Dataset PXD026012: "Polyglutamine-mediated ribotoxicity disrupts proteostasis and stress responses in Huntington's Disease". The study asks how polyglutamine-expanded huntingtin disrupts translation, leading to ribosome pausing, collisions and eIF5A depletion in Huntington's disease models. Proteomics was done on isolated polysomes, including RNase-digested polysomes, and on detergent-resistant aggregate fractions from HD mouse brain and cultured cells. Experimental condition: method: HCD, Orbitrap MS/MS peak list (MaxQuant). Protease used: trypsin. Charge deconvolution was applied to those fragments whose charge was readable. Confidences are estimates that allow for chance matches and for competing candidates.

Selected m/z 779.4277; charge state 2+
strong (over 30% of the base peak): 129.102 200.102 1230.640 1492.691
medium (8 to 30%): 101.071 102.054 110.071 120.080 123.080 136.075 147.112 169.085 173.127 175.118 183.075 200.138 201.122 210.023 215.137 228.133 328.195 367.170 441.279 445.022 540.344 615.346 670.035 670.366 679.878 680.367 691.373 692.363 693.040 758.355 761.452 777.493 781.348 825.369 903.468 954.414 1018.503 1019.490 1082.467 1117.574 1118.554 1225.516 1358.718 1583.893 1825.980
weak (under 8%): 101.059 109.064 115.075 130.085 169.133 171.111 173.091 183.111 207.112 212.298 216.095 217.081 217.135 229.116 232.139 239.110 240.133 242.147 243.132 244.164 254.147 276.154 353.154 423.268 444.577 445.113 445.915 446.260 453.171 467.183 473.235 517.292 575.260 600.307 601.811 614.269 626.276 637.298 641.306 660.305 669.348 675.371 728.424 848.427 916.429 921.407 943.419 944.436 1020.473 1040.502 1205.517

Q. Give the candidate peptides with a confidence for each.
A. AQKLVDDLSALQEK, 0.99

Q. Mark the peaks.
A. 101.071 [immonium Q], 102.054 [immonium E], 129.102 [y_1-H2O], 130.085 [y_1-NH3], 147.112 [y_1], 183.075 [b_2-NH3], 200.102 [b_2], 276.154 [y_2], 328.195 [b_3], 423.268 [b_4-H2O], 441.279 [b_4], 517.292 [y_4], 540.344 [b_5], 675.371 [y_6], 679.878 [y_12²⁺], 903.468 [y_8], 1018.503 [y_9], 1117.574 [y_10], 1230.640 [y_11]

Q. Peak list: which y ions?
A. y1, y2, y4, y6, y8, y9, y10, y11 and y12.

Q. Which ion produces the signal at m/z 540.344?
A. The identity of the m/z 540.344 peak is b_5: the first 5 residues (AQKLV), charge 1+.